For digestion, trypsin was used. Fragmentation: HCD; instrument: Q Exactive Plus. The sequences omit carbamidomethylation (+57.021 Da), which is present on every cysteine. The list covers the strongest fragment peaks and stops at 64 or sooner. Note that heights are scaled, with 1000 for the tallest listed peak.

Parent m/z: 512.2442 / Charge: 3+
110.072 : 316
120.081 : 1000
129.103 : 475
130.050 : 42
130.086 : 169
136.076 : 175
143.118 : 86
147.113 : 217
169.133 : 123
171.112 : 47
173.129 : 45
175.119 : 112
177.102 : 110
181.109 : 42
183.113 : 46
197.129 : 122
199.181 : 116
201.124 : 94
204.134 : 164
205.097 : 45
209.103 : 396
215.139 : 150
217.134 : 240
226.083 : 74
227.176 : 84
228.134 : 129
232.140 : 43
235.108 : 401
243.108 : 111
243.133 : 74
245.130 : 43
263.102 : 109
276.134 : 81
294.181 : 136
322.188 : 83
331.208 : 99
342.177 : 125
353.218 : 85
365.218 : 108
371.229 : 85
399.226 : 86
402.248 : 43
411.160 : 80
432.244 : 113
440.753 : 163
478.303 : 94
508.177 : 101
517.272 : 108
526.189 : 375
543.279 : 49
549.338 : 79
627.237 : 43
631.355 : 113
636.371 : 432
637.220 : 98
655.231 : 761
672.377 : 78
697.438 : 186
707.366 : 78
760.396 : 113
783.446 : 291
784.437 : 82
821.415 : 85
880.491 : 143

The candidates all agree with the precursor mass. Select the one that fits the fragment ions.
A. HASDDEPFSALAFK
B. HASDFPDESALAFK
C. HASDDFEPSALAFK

Chosen: A (HASDDEPFSALAFK). Matched ions (b and y): 14 for A, 9 for B and 10 for C.

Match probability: 99%
Explained peaks: 147.113 (y1+) | 294.181 (y2+) | 365.218 (y3+) | 183.113 (y3++) | 478.303 (y4+) | 549.338 (y5+) | 636.371 (y6+) | 783.446 (y7+) | 880.491 (y8+) | 440.753 (y8++) | 209.103 (b2+) | 411.160 (b4+) | 526.189 (b5+) | 655.231 (b6+) | 129.103 (y1-H2O+) | 130.086 (y1-NH3+) | 508.177 (b5-H2O+) | 637.220 (b6-H2O+) | 181.109 (a2+) | 627.237 (a6+) | 217.134 (int PF-CO) | 235.108 (int FS) | 245.130 (int PF) | 110.072 (imm H) | 120.081 (imm F)